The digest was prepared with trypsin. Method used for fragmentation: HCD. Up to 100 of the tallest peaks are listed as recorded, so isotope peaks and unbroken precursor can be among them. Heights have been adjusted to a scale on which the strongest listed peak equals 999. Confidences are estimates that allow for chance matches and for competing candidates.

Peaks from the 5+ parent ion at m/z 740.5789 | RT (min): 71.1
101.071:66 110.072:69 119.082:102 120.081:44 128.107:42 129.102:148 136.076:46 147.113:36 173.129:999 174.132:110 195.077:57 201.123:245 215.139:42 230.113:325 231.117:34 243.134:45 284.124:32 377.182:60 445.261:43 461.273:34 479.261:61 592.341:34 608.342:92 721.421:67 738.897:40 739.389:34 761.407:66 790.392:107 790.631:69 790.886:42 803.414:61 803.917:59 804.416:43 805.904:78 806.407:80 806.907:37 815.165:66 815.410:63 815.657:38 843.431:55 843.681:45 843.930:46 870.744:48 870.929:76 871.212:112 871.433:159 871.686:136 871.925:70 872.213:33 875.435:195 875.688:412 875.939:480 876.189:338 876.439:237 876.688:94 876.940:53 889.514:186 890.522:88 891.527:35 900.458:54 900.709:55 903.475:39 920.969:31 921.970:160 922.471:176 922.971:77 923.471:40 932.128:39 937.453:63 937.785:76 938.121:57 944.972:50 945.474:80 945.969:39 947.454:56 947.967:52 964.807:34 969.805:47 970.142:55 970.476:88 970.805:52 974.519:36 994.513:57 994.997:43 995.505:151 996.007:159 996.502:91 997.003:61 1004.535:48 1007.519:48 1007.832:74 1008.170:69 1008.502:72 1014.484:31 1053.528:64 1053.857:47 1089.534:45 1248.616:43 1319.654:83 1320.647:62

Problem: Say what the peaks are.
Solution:
147.113: y1
461.273: y4
608.342: y5
721.421: y6
889.514: y8
445.261: y8++
1004.535: y9
1248.616: y11
1319.654: y12
805.904: y14++
947.454: y17++
1007.519: y27+++
201.123: b2
903.475: b16++
937.453: b25+++
969.805: b26+++
129.102: y1-H2O
173.129: a2
284.124: internal-PAD
479.261: internal-EIVH
101.071: Imm-Q
110.072: Imm-H
120.081: Imm-F
136.076: Imm-Y
174.132: a2 isotope
806.407: y14++ isotope
806.907: y14++ 2nd isotope
890.522: y8 isotope
891.527: y8 2nd isotope
937.785: b25+++ isotope
938.121: b25+++ 2nd isotope
970.142: b26+++ isotope
970.476: b26+++ 2nd isotope
970.805: b26+++ 3rd isotope
1320.647: y12 isotope

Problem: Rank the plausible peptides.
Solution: TVEIVHIDIADRSQVEPADYKADEDPALFQSVK (99%)

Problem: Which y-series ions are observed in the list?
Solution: y1, y4, y5, y6, y8, y9, y11, y12, y14, y17 and y27.

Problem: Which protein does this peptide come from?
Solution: Phosphatidylinositol transfer protein beta isoform (PITPNB, P48739), residues 135 to 167.

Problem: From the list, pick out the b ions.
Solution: b2, b16, b25 and b26.